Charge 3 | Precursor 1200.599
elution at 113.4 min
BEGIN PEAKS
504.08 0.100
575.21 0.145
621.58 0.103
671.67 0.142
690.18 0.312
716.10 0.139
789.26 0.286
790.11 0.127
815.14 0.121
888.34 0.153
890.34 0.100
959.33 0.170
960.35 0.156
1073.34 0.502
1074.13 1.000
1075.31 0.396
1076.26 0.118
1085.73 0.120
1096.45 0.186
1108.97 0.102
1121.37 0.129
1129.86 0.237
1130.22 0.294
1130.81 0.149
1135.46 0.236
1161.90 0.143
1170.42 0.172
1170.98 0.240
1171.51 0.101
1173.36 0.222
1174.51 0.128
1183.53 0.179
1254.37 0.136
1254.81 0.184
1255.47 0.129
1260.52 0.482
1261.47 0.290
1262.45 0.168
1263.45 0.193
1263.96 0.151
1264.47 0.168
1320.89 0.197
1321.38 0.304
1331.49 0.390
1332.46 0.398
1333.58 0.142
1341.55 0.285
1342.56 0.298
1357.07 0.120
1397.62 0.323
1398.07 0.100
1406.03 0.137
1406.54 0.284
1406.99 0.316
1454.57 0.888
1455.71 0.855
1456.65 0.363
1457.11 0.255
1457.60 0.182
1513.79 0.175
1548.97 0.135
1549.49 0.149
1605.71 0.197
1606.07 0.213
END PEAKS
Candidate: VRPLAAEVGSDFVLPC(cam)DVEDVASVDAVVDAISER (0.90)
PTMs: carbamidomethylation on C16 | Chemical formula: C155H251N41O55S | Calculated monoisotopic mass: 3598.7825 Da | Intensity explained: 46% | Bonds covered: 13 of 33 | Precursor neutral mass: 3598.775 Da | Residues whose order the peaks leave open: V1-V13, P15-V21, S32-R34
Ions assigned:
mz,ion
504.08,y4
575.21,y5 +A
690.18,y6 +D
789.26,y7 +V
888.34,y8 +V
959.33,y9 +A
1173.36,y11 +VD
1260.52,y12 +S
1331.49,y13 +A
1073.34,y20 2+
1130.22,y21 2+ +L
1341.55,b13
1454.57,b14 +L
1135.46,b21 2+
1263.45,b24 2+ +ASV
1321.38,b25 2+ +D
1357.07,b26 2+ +A
1406.54,b27 2+ +V
1605.71,b31 2+
1170.42,b22 2+ or y22-H2O 2+
790.11,y7 iso1
1174.51,y11 iso1
1261.47,y12 iso1
1332.46,y13 iso1
1342.56,b13 iso1

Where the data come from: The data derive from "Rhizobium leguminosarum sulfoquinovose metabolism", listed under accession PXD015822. Sample organism: Rhizobium cf. leguminosarum. The sample: material: whole cell lysate; treatment: sulfoquinovose. Proteolysis: trypsin. Run on LTQ Orbitrap Elite, fragmented with CID. Fragment tolerance: 0.5 m/z.